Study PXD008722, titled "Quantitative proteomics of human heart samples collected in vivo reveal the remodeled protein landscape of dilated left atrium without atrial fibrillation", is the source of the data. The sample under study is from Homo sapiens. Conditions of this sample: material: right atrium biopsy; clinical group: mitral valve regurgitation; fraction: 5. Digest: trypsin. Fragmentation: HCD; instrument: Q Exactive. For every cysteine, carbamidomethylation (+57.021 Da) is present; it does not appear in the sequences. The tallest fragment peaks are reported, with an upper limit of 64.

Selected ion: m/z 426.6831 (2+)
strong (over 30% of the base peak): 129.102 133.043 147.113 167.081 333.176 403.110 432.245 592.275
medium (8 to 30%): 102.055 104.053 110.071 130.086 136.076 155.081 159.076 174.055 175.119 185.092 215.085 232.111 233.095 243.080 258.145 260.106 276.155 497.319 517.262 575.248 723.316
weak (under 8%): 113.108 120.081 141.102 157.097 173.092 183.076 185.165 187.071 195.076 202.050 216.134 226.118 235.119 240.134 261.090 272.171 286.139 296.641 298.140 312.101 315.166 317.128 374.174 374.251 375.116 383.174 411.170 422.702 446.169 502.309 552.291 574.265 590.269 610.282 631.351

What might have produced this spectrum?
EMCVGEK
Assignment confidence: 99%

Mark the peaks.
102.055	a(1)
104.053	imm(M)
129.102	y(1)-H2O
130.086	y(1)-NH3
133.043	imm(C(cam))
147.113	y(1)
157.097	VG internal
159.076	GE-CO internal
187.071	GE internal
232.111	CV-CO internal
233.095	a(2)
243.080	b(2)-H2O
258.145	y(2)-H2O
260.106	CV internal
261.090	b(2)
276.155	y(2)
286.139	VGE internal
296.641	y(5)++
315.166	y(3)-H2O
317.128	CVG internal
333.176	y(3)
403.110	b(3)-H2O
432.245	y(4)
446.169	CVGE internal
574.265	y(5)-H2O
575.248	y(5)-NH3
592.275	y(5)
723.316	y(6)

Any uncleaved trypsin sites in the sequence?
Zero missed sites.

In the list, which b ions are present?
b2.